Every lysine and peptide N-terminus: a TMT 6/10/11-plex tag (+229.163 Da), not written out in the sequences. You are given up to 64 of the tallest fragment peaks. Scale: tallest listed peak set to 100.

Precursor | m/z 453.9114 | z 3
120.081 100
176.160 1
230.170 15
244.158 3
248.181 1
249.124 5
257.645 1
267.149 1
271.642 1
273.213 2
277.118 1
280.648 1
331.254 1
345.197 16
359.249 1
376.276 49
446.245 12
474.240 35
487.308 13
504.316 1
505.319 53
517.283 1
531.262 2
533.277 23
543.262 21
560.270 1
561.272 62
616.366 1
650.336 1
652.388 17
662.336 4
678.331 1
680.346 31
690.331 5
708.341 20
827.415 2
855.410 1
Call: DESFFEK (confident)
Modifications: only the fixed ones | Precursor mass error: -0.0 ppm | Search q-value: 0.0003 | Source protein: RH04289p (SdhC, Q8MYW1) | Taxon: Drosophila melanogaster
Annotated peaks: 120.08 imm. F, 561.27 b3, 505.32 y2, 376.28 y1, 474.24 b2, 680.35 a4, 533.28 a3, 543.26 b3-H2O, 708.34 b4, 652.39 y3, 345.20 b1, 230.17 intact tag, 487.31 y2-H2O, 446.25 a2, 690.33 b4-H2O, 249.12 int. FE-CO, 244.16 y2-H2O++, 827.42 a5, 277.12 int. FE, 359.25 y1-NH3, 855.41 b5

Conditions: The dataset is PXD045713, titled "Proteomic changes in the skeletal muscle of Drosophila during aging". Taxonomy: Drosophila melanogaster. Recorded for this sample: run type: fraction series; strain: w1118; material: thorax (skeletal muscle), male; mixed conditions: age 1 week and 8 weeks; fraction: 10. Digested with trypsin. The instrument in this experiment was Orbitrap Fusion; ions were fragmented by HCD.